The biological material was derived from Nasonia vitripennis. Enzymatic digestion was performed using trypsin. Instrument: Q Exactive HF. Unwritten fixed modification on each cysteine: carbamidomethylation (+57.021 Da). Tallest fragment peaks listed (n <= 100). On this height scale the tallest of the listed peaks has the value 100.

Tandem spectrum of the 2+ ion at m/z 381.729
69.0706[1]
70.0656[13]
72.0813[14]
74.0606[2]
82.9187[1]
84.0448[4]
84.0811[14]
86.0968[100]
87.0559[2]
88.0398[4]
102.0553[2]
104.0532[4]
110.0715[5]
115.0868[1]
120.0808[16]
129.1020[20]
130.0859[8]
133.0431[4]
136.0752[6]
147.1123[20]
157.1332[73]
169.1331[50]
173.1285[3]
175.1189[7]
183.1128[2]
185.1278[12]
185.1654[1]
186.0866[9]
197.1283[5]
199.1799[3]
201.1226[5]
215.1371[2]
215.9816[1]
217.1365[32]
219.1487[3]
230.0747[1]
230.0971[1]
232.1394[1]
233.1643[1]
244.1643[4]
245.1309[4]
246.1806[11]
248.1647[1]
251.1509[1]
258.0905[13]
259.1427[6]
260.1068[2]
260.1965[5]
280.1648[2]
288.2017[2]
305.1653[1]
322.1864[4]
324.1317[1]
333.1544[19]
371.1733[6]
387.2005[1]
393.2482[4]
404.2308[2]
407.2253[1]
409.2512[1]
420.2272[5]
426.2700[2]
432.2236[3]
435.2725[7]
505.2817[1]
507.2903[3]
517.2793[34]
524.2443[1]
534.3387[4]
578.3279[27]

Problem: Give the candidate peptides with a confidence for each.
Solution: AIANFVK
Match confidence: 0.99

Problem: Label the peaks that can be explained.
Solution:
ion	m/z
imm V	72.0813
imm K-NH3	84.0811
imm L/I	86.0968
imm N	87.0559
imm F	120.0808
y1-H2O	129.1020
y1-NH3	130.0859
y1	147.1123
a2	157.1332
b2	185.1278
internal AN	186.0866
y2	246.1806
internal ANF	333.1544
y3	393.2482
internal ANFV	432.2236
y4	507.2903
b5	517.2793
y5	578.3279

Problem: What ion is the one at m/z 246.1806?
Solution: The ion y2 gives the peak at m/z 246.1806; it corresponds to the last 2 residues (VK), charge 1+.